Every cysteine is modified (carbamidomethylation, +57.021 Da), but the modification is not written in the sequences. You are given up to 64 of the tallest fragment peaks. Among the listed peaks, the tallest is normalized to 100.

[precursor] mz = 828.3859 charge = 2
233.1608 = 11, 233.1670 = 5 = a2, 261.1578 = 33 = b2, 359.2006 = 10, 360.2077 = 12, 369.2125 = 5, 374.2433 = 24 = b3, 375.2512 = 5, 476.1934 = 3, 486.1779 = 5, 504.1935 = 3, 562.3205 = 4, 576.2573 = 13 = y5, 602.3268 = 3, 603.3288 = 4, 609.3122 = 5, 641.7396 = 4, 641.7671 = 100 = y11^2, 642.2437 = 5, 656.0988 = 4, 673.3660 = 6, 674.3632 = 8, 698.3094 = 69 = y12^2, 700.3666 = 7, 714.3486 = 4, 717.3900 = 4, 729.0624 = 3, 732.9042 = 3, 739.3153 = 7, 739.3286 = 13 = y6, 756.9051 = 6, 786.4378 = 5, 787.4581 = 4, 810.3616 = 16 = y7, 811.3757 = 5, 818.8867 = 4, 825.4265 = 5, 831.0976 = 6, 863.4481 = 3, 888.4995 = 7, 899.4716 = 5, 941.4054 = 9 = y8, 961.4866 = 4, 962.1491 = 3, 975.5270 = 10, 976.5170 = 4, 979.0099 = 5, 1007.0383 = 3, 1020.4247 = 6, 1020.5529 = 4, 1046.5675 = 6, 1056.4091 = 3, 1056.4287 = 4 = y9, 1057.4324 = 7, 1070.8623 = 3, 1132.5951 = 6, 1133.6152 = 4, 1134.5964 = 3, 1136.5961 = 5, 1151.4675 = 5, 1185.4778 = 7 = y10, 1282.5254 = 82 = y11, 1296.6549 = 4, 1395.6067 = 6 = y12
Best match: IFLPEDMAYEENGK - almost certain
Modifications: none | Chemical formula: C74H110N16O25S | Share of listed intensity explained: 59% | Backbone bonds with an ion: 8 of 13 | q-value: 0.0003 | Species: Candidatus Lokiarchaeum | Precursor neutral mass: 1654.757 Da | Residues whose order the peaks leave open: I1-F2, E10-K14

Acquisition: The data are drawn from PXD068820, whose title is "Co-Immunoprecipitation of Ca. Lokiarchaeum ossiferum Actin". Origin (species): Candidatus Lokiarchaeum ossiferum. Recorded for this sample: material: formaldehyde-crosslinked cell lysate; treatment: anti-Lokiactin antibody pull-down; extract: immunoprecipitation, on-bead digest. The proteins were cleaved with trypsin. The experiment used timsTOF HT as its mass spectrometer.